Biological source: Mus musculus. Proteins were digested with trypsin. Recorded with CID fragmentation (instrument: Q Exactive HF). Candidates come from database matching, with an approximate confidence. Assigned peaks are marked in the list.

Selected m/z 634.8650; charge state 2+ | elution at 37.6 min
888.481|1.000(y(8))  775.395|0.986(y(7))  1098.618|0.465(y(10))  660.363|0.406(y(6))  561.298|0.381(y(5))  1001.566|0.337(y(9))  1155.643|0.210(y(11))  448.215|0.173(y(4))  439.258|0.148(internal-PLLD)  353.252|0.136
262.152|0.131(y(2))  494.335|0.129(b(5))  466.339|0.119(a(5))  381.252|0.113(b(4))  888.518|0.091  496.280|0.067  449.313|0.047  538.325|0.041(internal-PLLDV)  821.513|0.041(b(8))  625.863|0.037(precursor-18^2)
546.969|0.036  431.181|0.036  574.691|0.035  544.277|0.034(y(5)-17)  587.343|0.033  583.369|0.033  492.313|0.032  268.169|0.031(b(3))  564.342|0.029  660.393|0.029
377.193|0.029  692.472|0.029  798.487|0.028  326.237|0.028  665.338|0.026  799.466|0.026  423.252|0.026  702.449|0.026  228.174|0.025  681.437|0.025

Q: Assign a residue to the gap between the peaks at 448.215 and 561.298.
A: Peak-to-peak difference 113.083; matches leucine or isoleucine (L/I), residue mass 113.084.

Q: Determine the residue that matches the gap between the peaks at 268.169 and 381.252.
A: The two peaks differ by 113.083; this matches leucine or isoleucine (L/I), residue mass 113.084.

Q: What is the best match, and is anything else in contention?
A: LGPLLDVLADSR (secure, 99%)